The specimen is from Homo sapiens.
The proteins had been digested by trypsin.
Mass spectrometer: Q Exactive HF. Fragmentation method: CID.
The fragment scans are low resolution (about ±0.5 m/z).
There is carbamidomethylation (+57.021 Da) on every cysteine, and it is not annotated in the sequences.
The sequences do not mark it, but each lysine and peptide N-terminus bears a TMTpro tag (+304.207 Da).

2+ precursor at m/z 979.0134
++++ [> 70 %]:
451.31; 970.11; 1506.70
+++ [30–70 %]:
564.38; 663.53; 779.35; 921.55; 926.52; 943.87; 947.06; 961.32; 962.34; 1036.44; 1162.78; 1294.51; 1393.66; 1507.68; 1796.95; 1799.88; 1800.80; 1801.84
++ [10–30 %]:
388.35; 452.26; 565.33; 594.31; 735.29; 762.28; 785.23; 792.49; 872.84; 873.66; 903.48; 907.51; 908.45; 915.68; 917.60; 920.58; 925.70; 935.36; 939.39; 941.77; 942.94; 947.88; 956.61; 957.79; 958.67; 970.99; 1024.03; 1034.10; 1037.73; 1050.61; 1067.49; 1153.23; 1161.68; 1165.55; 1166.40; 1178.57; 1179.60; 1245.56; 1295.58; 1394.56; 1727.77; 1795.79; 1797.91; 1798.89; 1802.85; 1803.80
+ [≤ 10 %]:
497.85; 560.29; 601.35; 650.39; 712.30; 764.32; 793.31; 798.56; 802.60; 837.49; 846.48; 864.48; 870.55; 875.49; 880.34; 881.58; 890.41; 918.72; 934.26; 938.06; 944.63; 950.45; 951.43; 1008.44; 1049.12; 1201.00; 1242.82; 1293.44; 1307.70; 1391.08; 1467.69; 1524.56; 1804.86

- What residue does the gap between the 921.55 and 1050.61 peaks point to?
  Here the gap is 129.06, a match for glutamate (E) with its residue mass of 129.04.

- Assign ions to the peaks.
  451.31 y1
564.38 y2
663.53 y3
792.49 y4
921.55 y5
1050.61 y6
1178.57 y7
1307.70 y8
1467.69 y9
798.56 y10 2+
650.39 b3
779.35 b4
907.51 b5
1036.44 b6
1165.55 b7
1294.51 b8
1393.66 b9
1506.70 b10
762.28 b4-NH3
890.41 b5-NH3
1008.44 a6
970.11 prec-H2O 2+
452.26 y1 isotope
565.33 y2 isotope
793.31 y4 isotope
1166.40 b7 isotope
1179.60 y7 isotope
1295.58 b8 isotope
1394.56 b9 isotope
1507.68 b10 isotope

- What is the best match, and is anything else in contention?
  GQCEQEEEVLK, firm

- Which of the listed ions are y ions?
  y1, y2, y3, y4, y5, y6, y7, y8, y9 and y10.